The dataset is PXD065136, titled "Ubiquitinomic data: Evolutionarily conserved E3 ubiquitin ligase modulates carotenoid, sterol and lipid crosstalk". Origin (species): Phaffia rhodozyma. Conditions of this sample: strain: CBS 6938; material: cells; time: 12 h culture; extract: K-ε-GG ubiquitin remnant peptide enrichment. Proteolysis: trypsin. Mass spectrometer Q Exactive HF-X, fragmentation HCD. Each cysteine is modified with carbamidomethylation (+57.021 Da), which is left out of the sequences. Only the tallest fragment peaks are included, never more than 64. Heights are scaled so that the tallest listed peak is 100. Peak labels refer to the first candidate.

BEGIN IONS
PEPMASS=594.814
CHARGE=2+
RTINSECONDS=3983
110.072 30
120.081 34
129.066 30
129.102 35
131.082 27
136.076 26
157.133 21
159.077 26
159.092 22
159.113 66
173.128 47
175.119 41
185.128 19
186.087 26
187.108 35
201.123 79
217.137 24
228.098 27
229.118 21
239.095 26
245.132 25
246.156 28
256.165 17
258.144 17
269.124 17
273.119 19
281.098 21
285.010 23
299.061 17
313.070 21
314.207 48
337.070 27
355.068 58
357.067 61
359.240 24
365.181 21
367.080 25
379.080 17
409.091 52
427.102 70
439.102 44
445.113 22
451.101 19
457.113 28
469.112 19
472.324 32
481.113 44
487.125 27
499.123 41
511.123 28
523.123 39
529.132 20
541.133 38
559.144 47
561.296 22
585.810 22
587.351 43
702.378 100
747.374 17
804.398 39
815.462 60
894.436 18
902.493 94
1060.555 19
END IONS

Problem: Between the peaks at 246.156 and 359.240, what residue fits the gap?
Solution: Observed difference: 113.084. Matching residue: leucine or isoleucine (L/I). Residue mass: 113.084.

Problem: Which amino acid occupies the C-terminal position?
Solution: R = arginine.

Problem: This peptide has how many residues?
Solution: 12 residues.

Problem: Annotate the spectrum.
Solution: b2 (129.066) | y1 (175.119) | b3 (186.087) | y2 (246.156) | b4-H2O (269.124) | y3 (359.240) | y4 (472.324) | precursor-H2O++ (585.810) | y5 (587.351) | y6 (702.378) | y7 (815.462) | y8 (902.493) | y10 (1060.555)

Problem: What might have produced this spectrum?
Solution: GAGTSIDDIIAR (99%)

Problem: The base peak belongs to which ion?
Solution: m/z 702.378 is y6: the last 6 residues (DDIIAR), charge 1+.

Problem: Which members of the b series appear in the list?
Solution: b2 and b3.

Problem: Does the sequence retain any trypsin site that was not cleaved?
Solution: The peptide contains none.